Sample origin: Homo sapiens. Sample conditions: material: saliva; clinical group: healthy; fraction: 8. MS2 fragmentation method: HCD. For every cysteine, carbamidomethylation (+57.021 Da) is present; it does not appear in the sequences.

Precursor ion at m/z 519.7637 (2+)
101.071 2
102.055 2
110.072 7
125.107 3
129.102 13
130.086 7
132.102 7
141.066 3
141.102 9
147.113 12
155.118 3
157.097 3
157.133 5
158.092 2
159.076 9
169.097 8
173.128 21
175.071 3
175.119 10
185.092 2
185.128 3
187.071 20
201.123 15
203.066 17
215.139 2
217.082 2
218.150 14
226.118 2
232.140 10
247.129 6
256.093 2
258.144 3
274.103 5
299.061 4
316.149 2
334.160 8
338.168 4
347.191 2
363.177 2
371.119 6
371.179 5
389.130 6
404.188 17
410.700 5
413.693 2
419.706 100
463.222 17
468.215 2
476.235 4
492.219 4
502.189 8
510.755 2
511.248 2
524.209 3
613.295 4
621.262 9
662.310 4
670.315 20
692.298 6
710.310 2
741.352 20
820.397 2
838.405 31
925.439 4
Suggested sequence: LSPAGHEEAK, confident
Mods: none
Elemental formula: C44H71N13O16
Mass error: -1.3 ppm
Bond coverage: 9 of 9
Peaks accounted for:
* 419.706 = y_8(2+)
* 838.405 = y_8
* 173.128 = a_2
* 670.315 = y_6
* 741.352 = y_7
* 463.222 = y_9(2+)
* 201.123 = b_2
* 218.150 = y_2
* 129.102 = y_1-H2O
* 147.113 = y_1
* 621.262 = int. PAGHEE
* 141.102 = int. PA-CO
* 169.097 = int. PA
* 110.072 = imm. H
* 130.086 = y_1-NH3
* 410.700 = y_8-H2O(2+)
* 371.179 = y_7(2+)
* 925.439 = y_9
* 613.295 = y_5
* 476.235 = y_4
* 492.219 = int. PAGHE
* 157.097 = int. SP-CO
* 510.755 = precursor-H2O(2+)
* 820.397 = y_8-H2O
* 185.092 = int. SP
* 363.177 = int. PAGH
* 347.191 = y_3
* 226.118 = int. PAG
* 511.248 = precursor-NH3(2+)
* 102.055 = imm. E